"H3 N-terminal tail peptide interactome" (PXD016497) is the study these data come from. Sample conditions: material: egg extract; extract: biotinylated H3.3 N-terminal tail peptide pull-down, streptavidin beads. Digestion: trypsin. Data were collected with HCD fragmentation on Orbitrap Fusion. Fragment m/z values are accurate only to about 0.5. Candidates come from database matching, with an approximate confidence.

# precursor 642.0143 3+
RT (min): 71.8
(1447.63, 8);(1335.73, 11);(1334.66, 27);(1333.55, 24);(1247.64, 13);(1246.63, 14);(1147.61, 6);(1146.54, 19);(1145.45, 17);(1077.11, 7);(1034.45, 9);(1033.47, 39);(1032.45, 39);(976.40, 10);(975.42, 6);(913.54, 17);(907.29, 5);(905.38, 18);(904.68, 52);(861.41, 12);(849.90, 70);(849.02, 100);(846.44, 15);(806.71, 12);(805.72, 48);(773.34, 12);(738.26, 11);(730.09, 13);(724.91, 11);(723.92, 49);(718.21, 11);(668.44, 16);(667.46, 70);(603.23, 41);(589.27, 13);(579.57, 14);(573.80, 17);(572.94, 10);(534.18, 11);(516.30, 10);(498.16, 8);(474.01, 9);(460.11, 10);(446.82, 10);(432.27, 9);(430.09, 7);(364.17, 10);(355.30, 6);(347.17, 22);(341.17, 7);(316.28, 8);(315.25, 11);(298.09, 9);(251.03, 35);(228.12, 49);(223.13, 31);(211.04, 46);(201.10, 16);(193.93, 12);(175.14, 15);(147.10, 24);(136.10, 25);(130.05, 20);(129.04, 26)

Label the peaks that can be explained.
y1 at 147.10 | y3 at 347.17 | y5 at 589.27 | y6 at 718.21 | y7 at 846.44 | y8 at 975.42 | y9 at 1032.45 | y10 at 1145.45 | y10(2+) at 573.80 | y11 at 1246.63 | y12 at 1333.55 | y12(2+) at 667.46 | y13(2+) at 723.92 | y14(2+) at 805.72 | y15(2+) at 849.02 | b2 at 228.12 | b3 at 315.25 | b8(2+) at 446.82 | y1-H2O at 129.04 | b2-NH3 at 211.04 | b3-NH3 at 298.09 | b4-H2O at 460.11 | immonium Y at 136.10 | y11+i at 1247.64

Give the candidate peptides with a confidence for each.
#1 VQSYLSTLGEKELESLK - 0.99

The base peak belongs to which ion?
m/z 849.02: y15(2+), the last 15 residues (SYLSTLGEKELESLK), charge 2+.

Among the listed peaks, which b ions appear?
b2, b3 and b8.

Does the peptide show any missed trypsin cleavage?
1 (after K11).

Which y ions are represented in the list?
y1, y3, y5, y6, y7, y8, y9, y10, y11, y12, y13, y14 and y15.